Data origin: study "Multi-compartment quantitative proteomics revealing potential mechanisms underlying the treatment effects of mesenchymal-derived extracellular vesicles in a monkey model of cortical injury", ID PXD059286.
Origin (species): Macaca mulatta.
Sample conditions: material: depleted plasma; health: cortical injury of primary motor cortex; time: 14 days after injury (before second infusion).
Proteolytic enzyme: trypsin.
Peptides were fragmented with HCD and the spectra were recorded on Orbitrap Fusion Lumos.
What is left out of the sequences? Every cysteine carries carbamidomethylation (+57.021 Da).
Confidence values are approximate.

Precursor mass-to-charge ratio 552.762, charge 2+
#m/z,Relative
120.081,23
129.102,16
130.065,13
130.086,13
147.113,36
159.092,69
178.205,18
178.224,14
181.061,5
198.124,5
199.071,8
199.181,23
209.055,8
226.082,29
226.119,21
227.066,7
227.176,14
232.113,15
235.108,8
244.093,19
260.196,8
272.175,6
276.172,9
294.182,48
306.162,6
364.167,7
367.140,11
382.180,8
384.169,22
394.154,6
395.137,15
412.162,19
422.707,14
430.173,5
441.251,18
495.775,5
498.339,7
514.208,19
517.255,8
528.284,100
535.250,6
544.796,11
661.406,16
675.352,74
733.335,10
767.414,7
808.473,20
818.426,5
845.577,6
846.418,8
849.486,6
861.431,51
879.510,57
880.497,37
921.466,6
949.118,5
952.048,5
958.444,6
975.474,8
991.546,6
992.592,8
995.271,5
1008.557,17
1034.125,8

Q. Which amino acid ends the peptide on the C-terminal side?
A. K, that is, lysine.

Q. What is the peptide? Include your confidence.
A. ENWFSFFK
How sure: 99%
Close rivals: none in contention

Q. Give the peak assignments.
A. 120.081: immonium F; 129.102: y1-H2O+; 130.086: y1-NH3+; 147.113: y1+; 159.092: immonium W; 226.082: b2-H2O+; 227.066: b2-NH3+; 235.108: internal-FS; 244.093: b2+; 276.172: y2-H2O+; 294.182: y2+; 364.167: internal-FSF-H2O; 382.180: internal-FSF; 412.162: b3-H2O+; 422.707: y6-NH3++; 430.173: b3+; 441.251: y3+; 528.284: y4+; 675.352: y5+; 861.431: y6+; 958.444: y7-NH3+; 975.474: y7+